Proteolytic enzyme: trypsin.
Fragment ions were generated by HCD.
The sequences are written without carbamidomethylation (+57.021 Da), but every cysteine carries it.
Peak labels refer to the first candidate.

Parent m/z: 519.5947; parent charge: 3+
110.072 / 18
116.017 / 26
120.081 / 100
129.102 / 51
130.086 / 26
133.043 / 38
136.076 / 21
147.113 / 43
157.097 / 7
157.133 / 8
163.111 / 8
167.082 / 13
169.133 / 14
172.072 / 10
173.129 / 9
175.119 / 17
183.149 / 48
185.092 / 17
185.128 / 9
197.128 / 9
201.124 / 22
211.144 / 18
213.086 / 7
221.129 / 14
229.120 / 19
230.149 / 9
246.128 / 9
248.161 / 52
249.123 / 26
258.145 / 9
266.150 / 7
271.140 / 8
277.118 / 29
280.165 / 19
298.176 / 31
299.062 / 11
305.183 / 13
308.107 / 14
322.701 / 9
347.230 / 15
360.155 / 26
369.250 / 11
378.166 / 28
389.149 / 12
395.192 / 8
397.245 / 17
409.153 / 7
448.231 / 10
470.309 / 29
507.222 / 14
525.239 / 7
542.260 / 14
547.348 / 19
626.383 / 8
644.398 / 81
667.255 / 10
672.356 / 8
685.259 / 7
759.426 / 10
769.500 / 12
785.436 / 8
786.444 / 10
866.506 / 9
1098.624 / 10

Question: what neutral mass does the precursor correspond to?
Subtract 1.00728 from the m/z and multiply the result by 3: 1555.762 Da.

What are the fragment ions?
y_1 +K: 147.113
y_2 +T: 248.161
y_3 +V: 347.230
y_5 +SL: 547.348
y_6 +P: 644.398
y_6 2+: 322.701
y_7 +D: 759.426
b_2 +FE: 277.118
b_3 +T: 378.166
b_4 +F: 525.239
b_5 +C: 685.259
y_1-H2O: 129.102
y_1-NH3: 130.086
y_2-H2O: 230.149
y_6-H2O: 626.383
b_3-H2O: 360.155
b_4-H2O: 507.222
b_5-H2O: 667.255
a_2: 249.123
int. PS-CO: 157.097
int. PS-H2O: 167.082
int. SL-CO: 173.129
int. PS: 185.092
int. SL: 201.124
int. DP: 213.086
int. LD: 229.120
int. PSL-H2O: 280.165
int. PSL: 298.176
int. FC: 308.107
int. CLD: 389.149
int. PSLV: 397.245
int. TFC: 409.153
F immonium: 120.081
C(cam) immonium: 133.043

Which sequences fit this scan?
{"FETFCLDPSLVTK": "firm"}

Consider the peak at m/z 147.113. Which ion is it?
The peak at m/z 147.113 comes from y_1, that is, the last residue (K), charge 1+.